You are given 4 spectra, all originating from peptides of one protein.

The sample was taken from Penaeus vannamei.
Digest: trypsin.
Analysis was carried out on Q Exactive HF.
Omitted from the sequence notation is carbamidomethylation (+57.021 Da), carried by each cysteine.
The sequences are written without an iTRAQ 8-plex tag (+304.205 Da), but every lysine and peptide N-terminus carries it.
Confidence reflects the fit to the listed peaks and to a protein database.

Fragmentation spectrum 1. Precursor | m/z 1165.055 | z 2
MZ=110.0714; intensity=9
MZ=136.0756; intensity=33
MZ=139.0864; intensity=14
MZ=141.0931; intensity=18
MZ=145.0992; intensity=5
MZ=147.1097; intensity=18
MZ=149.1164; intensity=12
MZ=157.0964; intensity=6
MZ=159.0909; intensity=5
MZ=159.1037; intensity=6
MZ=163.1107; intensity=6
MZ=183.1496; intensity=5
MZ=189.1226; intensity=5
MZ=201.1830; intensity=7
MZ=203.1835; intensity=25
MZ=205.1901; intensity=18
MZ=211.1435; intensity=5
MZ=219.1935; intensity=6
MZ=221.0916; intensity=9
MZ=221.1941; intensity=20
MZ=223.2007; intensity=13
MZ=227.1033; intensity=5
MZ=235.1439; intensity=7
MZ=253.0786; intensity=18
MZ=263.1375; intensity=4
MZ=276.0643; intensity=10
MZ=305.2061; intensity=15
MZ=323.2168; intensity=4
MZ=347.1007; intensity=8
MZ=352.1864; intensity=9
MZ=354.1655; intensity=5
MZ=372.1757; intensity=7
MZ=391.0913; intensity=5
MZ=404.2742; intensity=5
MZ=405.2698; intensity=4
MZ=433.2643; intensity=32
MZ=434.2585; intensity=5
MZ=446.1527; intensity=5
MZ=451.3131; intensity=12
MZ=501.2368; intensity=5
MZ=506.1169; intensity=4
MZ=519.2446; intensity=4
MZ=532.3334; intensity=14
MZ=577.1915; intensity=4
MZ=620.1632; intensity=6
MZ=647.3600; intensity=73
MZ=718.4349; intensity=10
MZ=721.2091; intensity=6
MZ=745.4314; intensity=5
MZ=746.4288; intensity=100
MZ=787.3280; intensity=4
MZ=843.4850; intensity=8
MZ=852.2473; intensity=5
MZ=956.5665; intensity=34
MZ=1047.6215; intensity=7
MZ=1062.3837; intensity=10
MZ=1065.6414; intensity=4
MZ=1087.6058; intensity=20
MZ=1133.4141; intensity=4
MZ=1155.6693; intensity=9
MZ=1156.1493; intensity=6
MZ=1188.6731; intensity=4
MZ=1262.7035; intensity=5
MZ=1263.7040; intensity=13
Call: QVDVPIMTNDDCDAVYGI (almost certain)
Marked peaks:
mz,ion
189.1226,y2
352.1864,y3
433.2643,b1
532.3334,b2
647.3600,b3
746.4288,b4
843.4850,b5
956.5665,b6
1087.6058,b7
1188.6731,b8
405.2698,a1
718.4349,a4
183.1496,int(PI-28)
211.1435,int(PI)
221.0916,int(YG)
235.1439,int(VY-28)
263.1375,int(VY)
276.0643,int(DC)
347.1007,int(CDA)
391.0913,int(DDC)
446.1527,int(TNDD)
506.1169,int(DDCD)
136.0756,imm. Y

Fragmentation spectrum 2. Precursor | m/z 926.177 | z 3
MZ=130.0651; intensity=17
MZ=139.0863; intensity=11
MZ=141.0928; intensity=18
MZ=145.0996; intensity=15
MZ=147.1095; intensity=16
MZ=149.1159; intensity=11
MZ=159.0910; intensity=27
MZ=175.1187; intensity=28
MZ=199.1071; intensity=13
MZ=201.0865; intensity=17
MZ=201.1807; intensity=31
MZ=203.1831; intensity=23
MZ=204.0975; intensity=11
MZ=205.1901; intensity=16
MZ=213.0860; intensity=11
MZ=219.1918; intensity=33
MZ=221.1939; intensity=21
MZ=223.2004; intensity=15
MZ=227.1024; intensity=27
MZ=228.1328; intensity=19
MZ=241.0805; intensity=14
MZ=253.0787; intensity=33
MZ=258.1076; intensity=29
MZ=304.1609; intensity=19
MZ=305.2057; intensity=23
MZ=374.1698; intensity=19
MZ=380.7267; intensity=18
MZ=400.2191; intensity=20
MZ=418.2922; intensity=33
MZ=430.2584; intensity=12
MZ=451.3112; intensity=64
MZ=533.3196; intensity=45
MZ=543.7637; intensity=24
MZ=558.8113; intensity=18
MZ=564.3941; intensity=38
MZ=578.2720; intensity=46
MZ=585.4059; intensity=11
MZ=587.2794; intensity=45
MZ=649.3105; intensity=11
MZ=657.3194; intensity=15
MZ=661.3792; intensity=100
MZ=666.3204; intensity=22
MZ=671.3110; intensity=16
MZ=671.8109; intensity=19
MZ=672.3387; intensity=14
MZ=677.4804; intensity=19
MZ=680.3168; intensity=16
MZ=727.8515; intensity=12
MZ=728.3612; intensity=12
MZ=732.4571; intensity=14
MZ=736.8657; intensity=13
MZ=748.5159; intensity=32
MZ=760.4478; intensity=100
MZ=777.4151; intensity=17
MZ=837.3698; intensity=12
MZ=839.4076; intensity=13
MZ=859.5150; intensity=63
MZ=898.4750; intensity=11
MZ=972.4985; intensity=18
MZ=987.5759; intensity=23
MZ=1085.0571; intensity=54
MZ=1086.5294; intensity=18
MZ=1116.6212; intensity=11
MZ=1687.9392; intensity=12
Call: THENWNSWLLTNDIALIK (almost certain)
Marked peaks:
mz,ion
451.3112,y1
564.3941,y2
677.4804,y3
748.5159,y4
972.4985,b5
1086.5294,b6
543.7637,b6^2
587.2794,b7^2
680.3168,b8^2
736.8657,b9^2
578.2720,b7-18^2
671.3110,b8-18^2
671.8109,b8-17^2
727.8515,b9-18^2
728.3612,b9-17^2
159.0910,imm. W

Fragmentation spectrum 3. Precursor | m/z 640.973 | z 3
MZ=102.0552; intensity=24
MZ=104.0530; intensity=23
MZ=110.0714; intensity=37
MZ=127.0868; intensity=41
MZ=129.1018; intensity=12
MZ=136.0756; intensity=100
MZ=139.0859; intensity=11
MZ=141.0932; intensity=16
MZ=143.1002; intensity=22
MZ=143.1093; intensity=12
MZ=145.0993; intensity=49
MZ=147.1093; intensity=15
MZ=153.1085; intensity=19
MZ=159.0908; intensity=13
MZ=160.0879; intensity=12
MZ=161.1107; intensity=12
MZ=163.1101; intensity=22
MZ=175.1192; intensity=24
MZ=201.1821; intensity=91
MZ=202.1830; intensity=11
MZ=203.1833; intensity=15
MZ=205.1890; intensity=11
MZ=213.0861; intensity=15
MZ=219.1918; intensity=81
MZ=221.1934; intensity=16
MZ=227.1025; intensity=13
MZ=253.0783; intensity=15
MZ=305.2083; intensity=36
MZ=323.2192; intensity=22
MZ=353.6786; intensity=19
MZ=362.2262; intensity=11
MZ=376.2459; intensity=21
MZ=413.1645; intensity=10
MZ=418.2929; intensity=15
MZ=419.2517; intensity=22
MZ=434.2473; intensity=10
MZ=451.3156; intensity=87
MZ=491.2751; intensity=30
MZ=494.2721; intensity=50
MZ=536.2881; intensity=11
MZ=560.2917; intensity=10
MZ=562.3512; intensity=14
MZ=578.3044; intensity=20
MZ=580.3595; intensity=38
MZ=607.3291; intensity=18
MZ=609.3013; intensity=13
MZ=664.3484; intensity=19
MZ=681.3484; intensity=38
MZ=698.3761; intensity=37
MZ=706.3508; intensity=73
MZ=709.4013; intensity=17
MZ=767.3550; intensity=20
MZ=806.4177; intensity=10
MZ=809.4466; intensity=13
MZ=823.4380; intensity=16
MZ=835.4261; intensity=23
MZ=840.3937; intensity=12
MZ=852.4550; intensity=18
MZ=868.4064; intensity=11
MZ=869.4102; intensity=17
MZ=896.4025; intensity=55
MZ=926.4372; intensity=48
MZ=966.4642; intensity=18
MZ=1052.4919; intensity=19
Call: SSAGCEVGYPDAFTR (almost certain)
Marked peaks:
mz,ion
175.1192,y1
494.2721,y4
609.3013,y5
706.3508,y6
353.6786,y6^2
869.4102,y7
926.4372,y8
607.3291,b4
767.3550,b5
896.4025,b6
1052.4919,b8
868.4064,a6
102.0552,imm. E
136.0756,imm. Y

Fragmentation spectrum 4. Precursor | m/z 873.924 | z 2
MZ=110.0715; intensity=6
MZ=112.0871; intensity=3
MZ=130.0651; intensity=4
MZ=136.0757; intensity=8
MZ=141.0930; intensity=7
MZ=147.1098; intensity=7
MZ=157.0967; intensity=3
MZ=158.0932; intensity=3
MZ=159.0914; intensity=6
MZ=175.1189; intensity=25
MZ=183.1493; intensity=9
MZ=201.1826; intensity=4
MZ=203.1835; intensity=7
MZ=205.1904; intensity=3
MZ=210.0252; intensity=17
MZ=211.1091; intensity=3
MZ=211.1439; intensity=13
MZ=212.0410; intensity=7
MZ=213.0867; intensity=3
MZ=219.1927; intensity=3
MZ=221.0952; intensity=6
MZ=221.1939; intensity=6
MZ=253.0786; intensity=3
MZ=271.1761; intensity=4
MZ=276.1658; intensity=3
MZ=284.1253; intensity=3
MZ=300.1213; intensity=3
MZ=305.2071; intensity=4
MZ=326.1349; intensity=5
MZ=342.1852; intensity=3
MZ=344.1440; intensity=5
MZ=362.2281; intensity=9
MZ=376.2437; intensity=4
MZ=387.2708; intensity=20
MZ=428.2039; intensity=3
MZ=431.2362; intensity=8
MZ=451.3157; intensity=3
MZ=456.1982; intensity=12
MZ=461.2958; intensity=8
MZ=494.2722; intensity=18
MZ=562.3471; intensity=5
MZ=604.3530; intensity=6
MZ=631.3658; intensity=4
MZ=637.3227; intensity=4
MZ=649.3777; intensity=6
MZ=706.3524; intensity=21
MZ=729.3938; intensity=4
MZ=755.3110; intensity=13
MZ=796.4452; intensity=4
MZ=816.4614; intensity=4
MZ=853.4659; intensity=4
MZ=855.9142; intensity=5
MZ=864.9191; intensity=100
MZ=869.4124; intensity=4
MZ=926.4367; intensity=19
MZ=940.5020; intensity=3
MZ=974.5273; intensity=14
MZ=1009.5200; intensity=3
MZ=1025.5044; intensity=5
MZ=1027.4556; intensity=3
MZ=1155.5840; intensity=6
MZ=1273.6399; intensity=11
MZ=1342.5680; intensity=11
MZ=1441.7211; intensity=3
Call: AGCEVGYPDAFTR (almost certain)
Marked peaks:
mz,ion
175.1189,y1
276.1658,y2
494.2722,y4
706.3524,y6
869.4124,y7
926.4367,y8
1025.5044,y9
158.0932,y1-17
864.9191,parent-18^2
284.1253,int(PDA)
112.0871,imm. R-17
136.0757,imm. Y

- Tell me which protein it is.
  Chymotrypsin BII (P36178).

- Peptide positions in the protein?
  THENWNSWLLTNDIALIK (120-137), QVDVPIMTNDDCDAVYGI (185-202), SSAGCEVGYPDAFTR (241-255), AGCEVGYPDAFTR (243-255).

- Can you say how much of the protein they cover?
  The sequence coverage is 51 of 271 residues, equal to 19%.